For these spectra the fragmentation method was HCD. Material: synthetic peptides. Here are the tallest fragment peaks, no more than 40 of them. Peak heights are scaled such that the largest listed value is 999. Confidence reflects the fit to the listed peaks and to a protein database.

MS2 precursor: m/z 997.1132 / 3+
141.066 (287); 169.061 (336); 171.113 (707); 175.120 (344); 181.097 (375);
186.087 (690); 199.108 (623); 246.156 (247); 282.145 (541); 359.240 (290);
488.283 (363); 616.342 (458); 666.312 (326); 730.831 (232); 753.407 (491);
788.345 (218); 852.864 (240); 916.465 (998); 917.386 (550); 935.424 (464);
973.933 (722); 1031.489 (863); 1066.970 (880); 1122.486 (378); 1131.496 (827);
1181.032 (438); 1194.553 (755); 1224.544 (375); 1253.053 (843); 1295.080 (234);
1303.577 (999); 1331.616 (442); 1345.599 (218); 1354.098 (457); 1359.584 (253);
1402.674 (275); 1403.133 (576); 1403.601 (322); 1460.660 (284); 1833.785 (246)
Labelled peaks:
y1: 175.12
y2: 246.16
y3: 359.24
y4: 488.28
y5: 616.34
y6: 753.41
y7: 916.47
y8: 1031.49
y9: 1194.55
y10: 1331.62
y10²⁺: 666.31
y11: 1460.66
y11²⁺: 730.83
y12²⁺: 788.35
y13²⁺: 852.86
y14: 1833.79
y14²⁺: 917.39
y15²⁺: 973.93
y16²⁺: 1066.97
y17²⁺: 1131.50
y18²⁺: 1181.03
y19²⁺: 1224.54
y20²⁺: 1253.05
y21²⁺: 1303.58
y22²⁺: 1354.10
y23³⁺: 935.42
b2: 186.09
y17-H2O²⁺: 1122.49
y22-NH3²⁺: 1345.60
b2-NH3: 169.06
internal PT-CO: 171.11
internal PT-H2O: 181.10
internal PT: 199.11
Best match: ANPTTGSVEWLEEDEHYDYHQEIAR, firm
Molecular formula: C130H185N35O47
Calculated monoisotopic mass: 2988.3162 Da
Precursor mass error: +0.5 ppm